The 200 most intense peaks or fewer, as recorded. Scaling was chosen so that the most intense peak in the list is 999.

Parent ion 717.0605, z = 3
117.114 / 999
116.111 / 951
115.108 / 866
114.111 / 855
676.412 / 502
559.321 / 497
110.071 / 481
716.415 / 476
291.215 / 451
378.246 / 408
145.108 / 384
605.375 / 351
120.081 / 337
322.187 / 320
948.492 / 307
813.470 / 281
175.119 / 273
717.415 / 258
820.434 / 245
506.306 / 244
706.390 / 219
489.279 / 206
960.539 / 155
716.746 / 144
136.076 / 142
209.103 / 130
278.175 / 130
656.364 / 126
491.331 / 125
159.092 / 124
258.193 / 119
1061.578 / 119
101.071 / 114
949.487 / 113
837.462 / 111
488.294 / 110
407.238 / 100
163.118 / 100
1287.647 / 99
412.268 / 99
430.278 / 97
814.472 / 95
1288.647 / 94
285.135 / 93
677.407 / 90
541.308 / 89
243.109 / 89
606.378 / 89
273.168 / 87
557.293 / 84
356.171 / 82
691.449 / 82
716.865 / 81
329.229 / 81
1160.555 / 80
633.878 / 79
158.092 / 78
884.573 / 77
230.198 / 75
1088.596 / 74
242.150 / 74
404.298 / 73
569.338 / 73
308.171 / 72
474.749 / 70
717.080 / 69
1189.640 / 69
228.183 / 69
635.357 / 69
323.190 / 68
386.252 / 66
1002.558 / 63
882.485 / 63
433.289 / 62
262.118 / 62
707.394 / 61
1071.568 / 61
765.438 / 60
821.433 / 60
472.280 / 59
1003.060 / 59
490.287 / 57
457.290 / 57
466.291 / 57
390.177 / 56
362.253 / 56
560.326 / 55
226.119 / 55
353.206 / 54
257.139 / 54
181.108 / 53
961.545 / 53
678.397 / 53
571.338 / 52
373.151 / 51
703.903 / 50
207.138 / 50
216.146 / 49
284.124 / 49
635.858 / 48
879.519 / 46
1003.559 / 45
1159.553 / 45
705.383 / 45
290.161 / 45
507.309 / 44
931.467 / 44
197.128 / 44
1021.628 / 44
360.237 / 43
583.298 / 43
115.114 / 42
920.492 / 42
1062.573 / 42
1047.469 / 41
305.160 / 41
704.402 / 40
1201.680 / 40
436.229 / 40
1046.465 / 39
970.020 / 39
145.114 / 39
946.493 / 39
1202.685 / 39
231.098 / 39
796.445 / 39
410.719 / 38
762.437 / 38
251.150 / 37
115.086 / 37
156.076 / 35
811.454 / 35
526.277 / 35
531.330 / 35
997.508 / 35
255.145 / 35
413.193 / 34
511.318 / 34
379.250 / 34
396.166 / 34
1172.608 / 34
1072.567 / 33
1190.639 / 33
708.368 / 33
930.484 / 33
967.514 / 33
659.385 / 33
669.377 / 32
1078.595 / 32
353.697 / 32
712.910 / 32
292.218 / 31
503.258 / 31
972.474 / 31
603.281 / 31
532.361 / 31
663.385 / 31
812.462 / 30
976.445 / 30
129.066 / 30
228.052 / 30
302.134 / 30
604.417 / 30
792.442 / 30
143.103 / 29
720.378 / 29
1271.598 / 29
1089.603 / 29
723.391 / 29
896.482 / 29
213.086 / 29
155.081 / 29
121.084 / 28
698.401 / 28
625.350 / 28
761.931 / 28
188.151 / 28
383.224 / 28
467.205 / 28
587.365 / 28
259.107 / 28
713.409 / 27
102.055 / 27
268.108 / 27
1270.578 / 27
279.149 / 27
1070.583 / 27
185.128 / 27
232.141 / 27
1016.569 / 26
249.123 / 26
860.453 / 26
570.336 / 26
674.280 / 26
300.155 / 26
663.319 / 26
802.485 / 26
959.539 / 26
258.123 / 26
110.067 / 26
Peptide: [iTRAQ4plex]-IATEFNQLQFHAVQSK[iTRAQ4plex]
Estimated confidence: 99%
Not ruled out: none close
Chemical formula: C92[13C]6H153N25[15N]2O27
Calculated mass: 2148.1571 Da
Mass error: +1.2 ppm
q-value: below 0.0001
Species: Mus musculus
Stretches of unproven order: none
Assignments: 117.114 tag reporter, 116.111 tag reporter, 115.108 tag reporter, 114.111 tag reporter, 676.412 y5, 559.321 b4, 110.071 immonium H, 291.215 y1, 378.246 y2, 145.108 cleaved tag, 605.375 y4, 120.081 immonium F, 948.492 b7, 813.470 y6, 820.434 b6, 506.306 y3, 706.390 b5, 489.279 y3-NH3, 960.539 y7, 209.103 int(HA), 656.364 y10-H2O++, 258.193 b1, 1061.578 b8, 101.071 immonium Q, 949.487 b7 isotope, 488.294 y3-H2O, 407.238 y6++, 412.268 b3-H2O, 430.278 b3, 814.472 y6 isotope, 285.135 int(FH), 541.308 b4-H2O, 243.109 int(NQ), 606.378 y4 isotope, 356.171 int(FHA), 329.229 b2, 230.198 a1, 1088.596 y8, 242.150 int(QL), 308.171 int(HAV), 1189.640 b9, 262.118 int(FN), 707.394 b5 isotope, 1071.568 y8-NH3, 821.433 b6 isotope, 490.287 y3-NH3 isotope, 390.177 int(FNQ), 560.326 b4 isotope, 257.139 int(FH-CO), 181.108 int(HA-CO), 961.545 y7 isotope, 678.397 a5, 284.124 int(ATE-H2O), 507.309 y3 isotope, 931.467 b7-NH3, 360.237 y2-H2O, 115.114 tag reporter, 920.492 a7, 1062.573 b8 isotope, 1201.680 y9, 436.229 int(HAVQ), 946.493 y15++, 1202.685 y9 isotope, 231.098 int(TE), 796.445 y6-NH3, 526.277 int(LQFH), 531.330 a4, 413.193 int(QFH), 379.250 y2 isotope, 1172.608 b9-NH3, 1072.567 y8-NH3 isotope, 1190.639 b9 isotope, 930.484 b7-H2O, 659.385 y5-NH3, 292.218 y1 isotope, 503.258 int(FNQL), 302.134 int(ATE), 792.442 a6, 1089.603 y8 isotope, 213.086 int(TE-H2O), 121.084 immonium F isotope, 587.365 y4-H2O, 102.055 immonium E, 1070.583 y8-H2O, 860.453 y13++

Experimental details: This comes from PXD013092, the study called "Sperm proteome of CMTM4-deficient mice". Sample from Mus musculus. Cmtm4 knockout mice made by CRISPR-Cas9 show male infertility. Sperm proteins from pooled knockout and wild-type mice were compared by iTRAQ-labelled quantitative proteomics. The sample: material: sperm; itraq mix: Cmtm4 knockout and wild type. The peptides result from digestion with trypsin. Run on Q Exactive.